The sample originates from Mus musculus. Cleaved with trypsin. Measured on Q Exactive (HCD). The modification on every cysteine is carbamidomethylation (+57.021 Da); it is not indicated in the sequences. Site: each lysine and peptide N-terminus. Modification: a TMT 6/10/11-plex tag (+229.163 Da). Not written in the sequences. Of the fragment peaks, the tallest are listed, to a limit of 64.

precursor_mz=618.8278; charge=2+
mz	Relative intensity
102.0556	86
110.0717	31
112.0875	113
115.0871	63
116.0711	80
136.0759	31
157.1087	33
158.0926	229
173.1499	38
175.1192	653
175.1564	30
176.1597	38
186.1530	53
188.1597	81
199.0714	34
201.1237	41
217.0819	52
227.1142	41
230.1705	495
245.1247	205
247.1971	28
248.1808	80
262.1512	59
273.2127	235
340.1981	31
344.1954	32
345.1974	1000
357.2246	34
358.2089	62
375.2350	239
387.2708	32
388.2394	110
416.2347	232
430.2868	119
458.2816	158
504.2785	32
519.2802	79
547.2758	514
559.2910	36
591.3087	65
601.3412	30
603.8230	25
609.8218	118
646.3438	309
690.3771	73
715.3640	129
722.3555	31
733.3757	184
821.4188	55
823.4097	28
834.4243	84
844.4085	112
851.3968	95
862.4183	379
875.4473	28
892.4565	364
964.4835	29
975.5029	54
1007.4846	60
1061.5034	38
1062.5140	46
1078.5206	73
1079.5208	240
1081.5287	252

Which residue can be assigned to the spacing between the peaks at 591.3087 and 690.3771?
Between the peaks lies a gap of 99.0684, matching valine (V), for which the residue mass is 99.0684.

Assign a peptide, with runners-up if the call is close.
1. DAMVSQ(deam)LSR: very high, 99%

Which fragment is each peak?
immonium R-NH3	112.0875
y1-H2O	157.1087
y1-NH3	158.0926
y1	175.1192
internal-SQ(deam)-H2O	199.0714
internal-LS	201.1237
internal-SQ(deam)	217.0819
whole tag	230.1705
y2-NH3	245.1247
y2	262.1512
b1	345.1974
y3-H2O	357.2246
y3-NH3	358.2089
y3	375.2350
a2	388.2394
b2	416.2347
y4	504.2785
a3	519.2802
b3	547.2758
y5	591.3087
parent-H2O^2+	609.8218
b4	646.3438
y6	690.3771
b5-H2O	715.3640
b5	733.3757
y7	821.4188
a6	834.4243
b6-H2O	844.4085
b6	862.4183
y8	892.4565
b7	975.5029

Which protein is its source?
Myosin-4 (Myh4, Q5SX39), residues 1299 to 1307.

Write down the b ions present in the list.
b1, b2, b3, b4, b5, b6 and b7.